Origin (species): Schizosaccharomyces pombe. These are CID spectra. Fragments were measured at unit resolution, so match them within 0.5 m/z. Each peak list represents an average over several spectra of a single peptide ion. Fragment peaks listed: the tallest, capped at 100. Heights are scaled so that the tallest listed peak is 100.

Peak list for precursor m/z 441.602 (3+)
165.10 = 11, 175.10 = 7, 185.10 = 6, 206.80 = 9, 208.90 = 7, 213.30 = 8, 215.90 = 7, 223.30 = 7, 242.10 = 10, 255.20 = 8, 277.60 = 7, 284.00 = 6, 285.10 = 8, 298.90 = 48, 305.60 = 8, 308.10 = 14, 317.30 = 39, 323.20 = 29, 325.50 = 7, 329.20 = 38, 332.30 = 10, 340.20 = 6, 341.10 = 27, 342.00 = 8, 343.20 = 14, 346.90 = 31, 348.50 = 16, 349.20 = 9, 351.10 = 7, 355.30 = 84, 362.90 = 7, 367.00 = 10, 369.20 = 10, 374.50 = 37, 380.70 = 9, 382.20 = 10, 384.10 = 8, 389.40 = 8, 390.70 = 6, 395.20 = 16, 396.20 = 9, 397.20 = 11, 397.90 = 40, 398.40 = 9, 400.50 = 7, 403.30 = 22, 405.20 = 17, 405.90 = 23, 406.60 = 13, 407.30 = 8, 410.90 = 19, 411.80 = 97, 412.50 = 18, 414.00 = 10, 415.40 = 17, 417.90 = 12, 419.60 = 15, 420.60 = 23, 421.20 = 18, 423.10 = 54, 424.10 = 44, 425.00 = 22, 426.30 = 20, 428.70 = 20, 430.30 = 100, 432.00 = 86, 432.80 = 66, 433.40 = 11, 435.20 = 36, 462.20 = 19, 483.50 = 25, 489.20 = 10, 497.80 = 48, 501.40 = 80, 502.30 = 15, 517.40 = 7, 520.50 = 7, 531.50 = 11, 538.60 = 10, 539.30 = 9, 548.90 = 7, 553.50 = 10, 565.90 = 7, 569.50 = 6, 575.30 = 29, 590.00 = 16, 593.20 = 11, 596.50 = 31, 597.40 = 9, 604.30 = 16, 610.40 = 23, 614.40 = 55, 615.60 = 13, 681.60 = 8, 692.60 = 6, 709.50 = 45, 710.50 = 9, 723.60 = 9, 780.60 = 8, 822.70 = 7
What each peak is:
ion	m/z
y4	430.30
b7^2+	411.80
b6^2+	355.30
y5	501.40
y6	614.40
b9^2+	497.80
b8^3+ or y6-18^2+	298.90
b6	709.50
y3	329.20
b5	610.40
y5 iso1	502.30
y6 iso1	615.60
y8^2+	414.00
b3	382.20
b6 iso1	710.50
b2	285.10
y1	175.10
b7	822.70
b11-18^2+	565.90
First choice: KRPDIVIATPGR 99%
Elemental formula: C58H103N19O16
Theoretical neutral mass: 1321.7830 Da
Share of listed intensity explained: 35%
Bond coverage: 9 of 11
Residues whose order the peaks leave open: K1-R2, P10-G11